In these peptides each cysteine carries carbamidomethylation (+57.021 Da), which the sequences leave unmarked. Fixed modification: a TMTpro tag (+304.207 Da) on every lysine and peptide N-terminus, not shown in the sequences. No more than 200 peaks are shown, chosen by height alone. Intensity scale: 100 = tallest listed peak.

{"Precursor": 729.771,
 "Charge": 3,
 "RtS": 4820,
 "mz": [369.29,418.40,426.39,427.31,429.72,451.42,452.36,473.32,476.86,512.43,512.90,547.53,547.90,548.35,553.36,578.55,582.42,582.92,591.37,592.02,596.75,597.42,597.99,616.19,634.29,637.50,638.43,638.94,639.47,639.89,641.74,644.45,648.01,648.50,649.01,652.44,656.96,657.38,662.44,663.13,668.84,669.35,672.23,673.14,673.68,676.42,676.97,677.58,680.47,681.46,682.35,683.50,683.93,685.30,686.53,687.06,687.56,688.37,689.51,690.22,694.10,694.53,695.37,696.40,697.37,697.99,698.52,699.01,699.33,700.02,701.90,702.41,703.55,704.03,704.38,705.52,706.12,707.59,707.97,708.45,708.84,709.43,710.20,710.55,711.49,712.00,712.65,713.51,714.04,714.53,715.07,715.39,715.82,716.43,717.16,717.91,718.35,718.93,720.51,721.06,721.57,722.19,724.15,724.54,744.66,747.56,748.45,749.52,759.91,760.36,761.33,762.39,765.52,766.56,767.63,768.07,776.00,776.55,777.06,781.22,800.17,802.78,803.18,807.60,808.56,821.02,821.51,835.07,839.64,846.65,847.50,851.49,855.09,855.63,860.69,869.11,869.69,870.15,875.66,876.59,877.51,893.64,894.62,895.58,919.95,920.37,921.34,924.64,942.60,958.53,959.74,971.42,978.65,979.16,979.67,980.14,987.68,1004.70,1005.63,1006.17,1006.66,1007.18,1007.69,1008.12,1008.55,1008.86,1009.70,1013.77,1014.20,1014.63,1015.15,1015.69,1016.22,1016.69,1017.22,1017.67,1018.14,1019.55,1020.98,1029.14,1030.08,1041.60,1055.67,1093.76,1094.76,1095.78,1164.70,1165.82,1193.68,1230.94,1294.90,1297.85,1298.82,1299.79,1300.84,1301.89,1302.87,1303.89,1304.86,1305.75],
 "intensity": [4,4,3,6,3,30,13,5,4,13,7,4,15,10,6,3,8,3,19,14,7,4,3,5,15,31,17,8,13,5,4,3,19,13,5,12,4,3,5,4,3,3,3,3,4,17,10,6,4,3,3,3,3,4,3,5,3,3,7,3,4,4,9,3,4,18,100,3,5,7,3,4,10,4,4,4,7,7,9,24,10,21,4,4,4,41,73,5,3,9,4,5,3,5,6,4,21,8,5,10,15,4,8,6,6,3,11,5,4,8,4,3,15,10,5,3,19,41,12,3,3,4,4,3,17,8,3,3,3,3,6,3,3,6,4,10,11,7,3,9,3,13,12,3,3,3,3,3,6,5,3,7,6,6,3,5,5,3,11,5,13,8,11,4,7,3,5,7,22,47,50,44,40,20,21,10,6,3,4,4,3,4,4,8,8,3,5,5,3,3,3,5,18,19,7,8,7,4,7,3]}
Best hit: KNTAASLQQWK 0.99
Mods: only the fixed ones; Chemical formula: C80[13C]21H166N20[15N]6O26; Monoisotopic mass: 2186.2993 Da; Matched intensity: 17%; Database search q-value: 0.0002; Protein: Survival motor neuron protein (SMN1, Q16637)
Assigned peaks:
ion	m/z
y1	451.42
b4^2+	512.43
b6^2+	591.37
y2	637.50
y2 iso1	638.43
b7^2+	648.01
b8^2+	712.00
y3-NH3	748.45
y3-NH3 iso1	749.52
y3	765.52
y3 iso1	766.56
b9^2+	776.00
b10^2+	869.11
y4-NH3	876.59
y4-NH3 iso1	877.51
y4	893.64
b4-H2O	1005.63
y5 or b4-NH3	1006.66
b5	1094.76
b5 iso1	1095.78

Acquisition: The biological material was derived from Homo sapiens. Proteolysis: trypsin. Fragmentation by CID; spectra measured on Orbitrap Fusion Lumos. Fragments were measured at unit resolution, so match them within 0.5 m/z.